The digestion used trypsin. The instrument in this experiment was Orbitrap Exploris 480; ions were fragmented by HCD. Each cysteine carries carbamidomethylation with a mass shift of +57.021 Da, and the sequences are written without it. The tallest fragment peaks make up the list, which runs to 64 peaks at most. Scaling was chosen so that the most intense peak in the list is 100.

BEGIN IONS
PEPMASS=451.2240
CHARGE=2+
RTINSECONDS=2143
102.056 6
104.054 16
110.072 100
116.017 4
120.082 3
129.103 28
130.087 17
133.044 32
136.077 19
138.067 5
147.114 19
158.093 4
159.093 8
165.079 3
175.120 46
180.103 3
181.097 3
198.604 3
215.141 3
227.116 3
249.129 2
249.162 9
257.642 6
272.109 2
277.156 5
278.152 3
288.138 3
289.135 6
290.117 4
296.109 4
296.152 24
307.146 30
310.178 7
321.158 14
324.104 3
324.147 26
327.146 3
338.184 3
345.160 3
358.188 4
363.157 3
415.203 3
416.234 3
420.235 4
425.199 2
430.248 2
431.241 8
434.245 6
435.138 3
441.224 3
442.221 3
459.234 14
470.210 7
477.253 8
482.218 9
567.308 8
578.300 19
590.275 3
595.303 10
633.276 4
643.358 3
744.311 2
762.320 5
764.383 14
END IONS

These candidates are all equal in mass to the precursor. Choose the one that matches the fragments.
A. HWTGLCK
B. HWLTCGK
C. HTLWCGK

Answer: A (HWTGLCK).

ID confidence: 99%
Explained peaks: 110.072 imm(H) | 129.103 y_1-H2O | 130.087 y_1-NH3 | 133.044 imm(C(cam)) | 147.114 y_1 | 159.093 imm(W) | 288.138 internal-WT | 289.135 y_2-H2O | 290.117 y_2-NH3 | 296.152 a_2 | 307.146 y_2 | 324.147 b_2 | 327.146 internal-WTG-H2O | 345.160 internal-WTG | 420.235 y_3 | 425.199 b_3 | 442.221 prec-H2O++ | 477.253 y_4 | 482.218 b_4 | 567.308 a_5 | 578.300 y_5 | 595.303 b_5 | 764.383 y_6
Probably mixed in: SRNTMEYCYK, charge 3, m/z 451.20; its peaks: 310.178 y_2 | 358.188 b_3 | 459.234 b_4 | 470.210 y_3 | 590.275 b_5 | 633.276 y_4 | 762.320 y_5